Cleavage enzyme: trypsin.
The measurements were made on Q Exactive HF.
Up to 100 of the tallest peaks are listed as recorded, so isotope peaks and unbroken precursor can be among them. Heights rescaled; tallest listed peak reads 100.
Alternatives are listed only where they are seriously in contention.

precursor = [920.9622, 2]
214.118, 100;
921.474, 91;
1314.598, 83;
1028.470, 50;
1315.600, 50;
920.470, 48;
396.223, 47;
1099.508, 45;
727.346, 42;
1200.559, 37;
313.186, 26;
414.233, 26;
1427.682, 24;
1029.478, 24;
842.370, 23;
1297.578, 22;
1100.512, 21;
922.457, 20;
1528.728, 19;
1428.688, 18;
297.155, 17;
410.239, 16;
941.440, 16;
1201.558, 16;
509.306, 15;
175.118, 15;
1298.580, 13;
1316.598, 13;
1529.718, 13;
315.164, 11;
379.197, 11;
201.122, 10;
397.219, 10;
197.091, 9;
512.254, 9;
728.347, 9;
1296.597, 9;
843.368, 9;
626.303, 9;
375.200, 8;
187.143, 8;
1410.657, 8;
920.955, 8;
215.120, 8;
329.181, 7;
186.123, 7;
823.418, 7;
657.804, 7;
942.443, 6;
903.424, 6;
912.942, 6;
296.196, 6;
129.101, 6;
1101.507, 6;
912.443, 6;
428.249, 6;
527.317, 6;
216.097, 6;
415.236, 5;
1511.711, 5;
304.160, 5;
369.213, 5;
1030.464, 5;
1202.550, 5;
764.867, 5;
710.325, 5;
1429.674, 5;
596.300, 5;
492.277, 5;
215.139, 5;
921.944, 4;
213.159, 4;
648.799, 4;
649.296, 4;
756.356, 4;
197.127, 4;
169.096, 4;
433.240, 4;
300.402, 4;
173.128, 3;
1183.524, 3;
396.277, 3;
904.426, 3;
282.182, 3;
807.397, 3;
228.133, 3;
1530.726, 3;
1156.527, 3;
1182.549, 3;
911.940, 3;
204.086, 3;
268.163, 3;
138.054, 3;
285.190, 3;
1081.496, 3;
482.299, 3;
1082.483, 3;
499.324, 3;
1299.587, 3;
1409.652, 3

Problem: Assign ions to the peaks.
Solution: y1 +R at 175.12; y2 +E at 304.16; y3 +A at 375.20; y4 +H at 512.25; y5 +N at 626.30; y6 +T at 727.35; y7 +D at 842.37; y8 +V at 941.44; y9 +S at 1028.47; y10 +A at 1099.51; y11 +T at 1200.56; y12 +N at 1314.60; y12²⁺ at 657.80; y13 +I at 1427.68; y14 +T at 1528.73; y14²⁺ at 764.87; b2 +VN at 214.12; b3 +V at 313.19; b4 +T at 414.23; b5 +I at 527.32; y6-NH3 at 710.33; y10-H2O at 1081.50; y10-NH3 at 1082.48; y11-H2O at 1182.55; y11-NH3 at 1183.52; y12-H2O at 1296.60; y12-NH3 at 1297.58; y12-H2O²⁺ at 648.80; y13-NH3 at 1410.66; y14-NH3 at 1511.71; y14-NH3²⁺ at 756.36; b2-NH3 at 197.09; b4-H2O at 396.22; b5-H2O at 509.31; a2 at 186.12; a3 at 285.19; a5 at 499.32; precursor-NH3²⁺ at 912.44; precursor²⁺ at 920.96; internal VT-CO at 173.13; internal TI-CO at 187.14; internal TI-H2O at 197.13; internal VT at 201.12; internal TI at 215.14; internal NT at 216.10; internal IN at 228.13; internal NVT-H2O at 297.16; internal NVT at 315.16; internal TIN at 329.18; internal NVTI at 428.25; b2 iso1 at 215.12; b4 iso1 at 415.24; y12-H2O²⁺ iso1 at 649.30; y6 iso1 at 728.35; y7 iso1 at 843.37; precursor-NH3²⁺ iso1 at 912.94; y8 iso1 at 942.44; y9 iso1 at 1029.48; y10 iso1 at 1100.51; y10 iso2 at 1101.51; y11 iso1 at 1201.56; y12-NH3 iso1 at 1298.58; y12-NH3 iso2 at 1299.59; y12 iso1 at 1315.60; y12 iso2 at 1316.60; y13 iso1 at 1428.69

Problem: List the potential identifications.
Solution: VNVTINTASVDTNHAER - 0.99

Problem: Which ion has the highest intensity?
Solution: That peak, m/z 214.118, is b2: the first 2 residues (VN), charge 1+.